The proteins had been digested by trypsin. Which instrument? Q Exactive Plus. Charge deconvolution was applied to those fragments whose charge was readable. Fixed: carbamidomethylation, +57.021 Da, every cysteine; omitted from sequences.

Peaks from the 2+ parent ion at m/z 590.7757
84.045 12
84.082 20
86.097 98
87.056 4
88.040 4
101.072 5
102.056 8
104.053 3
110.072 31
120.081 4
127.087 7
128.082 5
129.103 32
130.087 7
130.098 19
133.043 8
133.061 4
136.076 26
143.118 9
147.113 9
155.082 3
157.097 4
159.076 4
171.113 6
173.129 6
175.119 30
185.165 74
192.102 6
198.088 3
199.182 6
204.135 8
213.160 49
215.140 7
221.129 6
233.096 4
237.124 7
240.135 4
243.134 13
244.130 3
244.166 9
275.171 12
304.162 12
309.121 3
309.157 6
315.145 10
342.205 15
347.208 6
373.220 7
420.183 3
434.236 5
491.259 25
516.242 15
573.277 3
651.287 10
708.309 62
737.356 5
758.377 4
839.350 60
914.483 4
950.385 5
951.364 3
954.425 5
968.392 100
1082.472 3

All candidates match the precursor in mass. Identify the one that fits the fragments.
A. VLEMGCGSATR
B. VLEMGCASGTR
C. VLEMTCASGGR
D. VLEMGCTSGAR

Answer: A, VLEMGCGSATR. Ion types: b and y; matched: 11 for A, 9 for B, 7 for C and 9 for D.

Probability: 0.99
Matched peaks: y9 968.392, immonium L/I 86.097, a2 185.165, y7 708.309, y8 839.350, b2 213.160, y1 175.119, y5 491.259, b3 342.205, int LE 243.134, immonium E-H2O 84.045, y6 651.287, immonium E 102.056, immonium C(cam) 133.043, int LE-CO 215.140, y5-H2O 2+ 237.124, y3 347.208, y4 434.236, y9-H2O 950.385, int SA 159.076, y9-NH3 951.364, y8 2+ 420.183, immonium M 104.053